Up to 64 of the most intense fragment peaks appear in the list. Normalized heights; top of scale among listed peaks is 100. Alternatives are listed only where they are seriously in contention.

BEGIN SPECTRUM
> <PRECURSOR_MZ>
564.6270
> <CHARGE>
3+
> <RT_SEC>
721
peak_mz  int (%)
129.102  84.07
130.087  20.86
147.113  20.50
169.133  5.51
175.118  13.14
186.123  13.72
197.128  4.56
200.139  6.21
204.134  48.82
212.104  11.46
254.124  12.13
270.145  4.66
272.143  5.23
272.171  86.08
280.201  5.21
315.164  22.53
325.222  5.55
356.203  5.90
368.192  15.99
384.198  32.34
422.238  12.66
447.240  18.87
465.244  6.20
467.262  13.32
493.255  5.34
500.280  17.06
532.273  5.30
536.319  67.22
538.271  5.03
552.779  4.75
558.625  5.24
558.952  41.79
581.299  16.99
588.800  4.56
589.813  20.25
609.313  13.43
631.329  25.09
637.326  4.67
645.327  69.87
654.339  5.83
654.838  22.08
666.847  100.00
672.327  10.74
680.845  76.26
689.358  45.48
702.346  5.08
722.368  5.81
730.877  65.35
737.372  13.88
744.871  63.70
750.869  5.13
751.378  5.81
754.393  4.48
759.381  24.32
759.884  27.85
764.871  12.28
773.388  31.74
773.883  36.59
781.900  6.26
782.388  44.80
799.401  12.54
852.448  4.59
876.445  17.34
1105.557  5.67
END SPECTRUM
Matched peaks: [(129.10, "y1-H2O"), (130.09, "y1-NH3"), (147.11, "y1"), (186.12, "y2-H2O"), (204.13, "y2"), (212.10, "int PN"), (315.16, "y3-NH3"), (356.20, "a3"), (384.20, "b3"), (447.24, "b8²⁺"), (538.27, "b5"), (552.78, "b10²⁺"), (558.63, "parent-H2O³⁺"), (558.95, "parent-NH3³⁺"), (581.30, "b11²⁺"), (609.31, "b6"), (645.33, "b12²⁺"), (654.84, "y13²⁺"), (672.33, "b13-NH3²⁺"), (680.85, "b13²⁺"), (702.35, "y7"), (737.37, "b7"), (744.87, "b14²⁺"), (764.87, "b15-NH3²⁺"), (773.39, "b15²⁺"), (782.39, "y8-NH3"), (799.40, "y8"), (876.45, "b8-NH3")]
Top candidate: (+42.01)-ANRPGAQRPNGQAQGK - 0.99
Modified residues: acetylation on the N-terminus; Monoisotopic mass: 1690.8612 Da; Matched intensity: 52%; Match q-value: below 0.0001; Precursor neutral mass: 1690.859 Da; Residues whose order the peaks leave open: A1-R3, P4-G5

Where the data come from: The sample was obtained from Mytilus edulis. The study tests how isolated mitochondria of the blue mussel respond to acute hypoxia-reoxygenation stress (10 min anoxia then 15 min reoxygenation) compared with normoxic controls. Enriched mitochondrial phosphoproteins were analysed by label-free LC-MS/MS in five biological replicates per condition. Experimental condition: material: digestive gland mitochondria; extract: phosphoprotein enrichment; treatment: hypoxia-reoxygenation (10 min anoxia, 15 min reoxygenation). Peptides were produced with trypsin as the protease. Tandem mass spectra were obtained on Q Exactive.